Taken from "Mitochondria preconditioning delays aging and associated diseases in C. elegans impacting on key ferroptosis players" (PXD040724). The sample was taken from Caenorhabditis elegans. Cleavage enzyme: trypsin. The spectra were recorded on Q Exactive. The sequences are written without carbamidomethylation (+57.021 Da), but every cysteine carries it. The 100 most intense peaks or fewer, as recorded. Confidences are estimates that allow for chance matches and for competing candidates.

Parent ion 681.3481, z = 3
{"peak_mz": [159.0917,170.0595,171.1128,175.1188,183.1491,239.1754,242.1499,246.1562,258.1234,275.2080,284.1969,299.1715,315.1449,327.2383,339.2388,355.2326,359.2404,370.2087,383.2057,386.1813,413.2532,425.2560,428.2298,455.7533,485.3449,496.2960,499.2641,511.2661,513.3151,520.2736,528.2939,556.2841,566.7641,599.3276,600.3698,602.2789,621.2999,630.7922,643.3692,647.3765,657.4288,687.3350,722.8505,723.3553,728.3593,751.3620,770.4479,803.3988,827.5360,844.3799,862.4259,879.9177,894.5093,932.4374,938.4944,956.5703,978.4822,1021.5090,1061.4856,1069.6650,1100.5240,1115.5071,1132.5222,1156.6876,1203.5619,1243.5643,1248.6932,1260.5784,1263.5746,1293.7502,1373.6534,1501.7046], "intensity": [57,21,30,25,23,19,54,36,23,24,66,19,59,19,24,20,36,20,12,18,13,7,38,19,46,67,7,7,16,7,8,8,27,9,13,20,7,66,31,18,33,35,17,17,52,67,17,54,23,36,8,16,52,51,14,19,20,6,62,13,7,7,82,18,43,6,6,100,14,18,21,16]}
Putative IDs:
  LGIAWGALGAAEECFHLAR [firm, 99%]
Modified residues: only the fixed ones | Formula: C92H140N26O25S | Calculated monoisotopic mass: 2041.0204 Da | Precursor mass error: +1.0 ppm | Share of listed intensity explained: 66% | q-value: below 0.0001 | Protein's organism: Caenorhabditis elegans | Neutral mass: 2041.022 Da
Annotated peaks: 159.0917 is immonium W, 171.1128 is b2, 175.1188 is y1, 242.1499 is int. GIA, 246.1562 is y2, 258.1234 is int. AW, 284.1969 is b3, 299.1715 is int. GALG, 315.1449 is int. AWG, 327.2383 is a4, 355.2326 is b4, 359.2404 is y3, 386.1813 is int. AWGA, 428.2298 is int. GIAW, 496.2960 is y4, 566.7641 is y9++, 602.2789 is y10++, 630.7922 is y11++, 643.3692 is y5, 687.3350 is y12++, 722.8505 is y13++, 723.3553 is y13++ isotope, 751.3620 is y14++, 803.3988 is y6, 879.9177 is y16++, 932.4374 is y7, 1061.4856 is y8, 1115.5071 is y9-NH3, 1132.5222 is y9, 1203.5619 is y10, 1243.5643 is y11-NH3, 1260.5784 is y11, 1373.6534 is y12, 1501.7046 is y14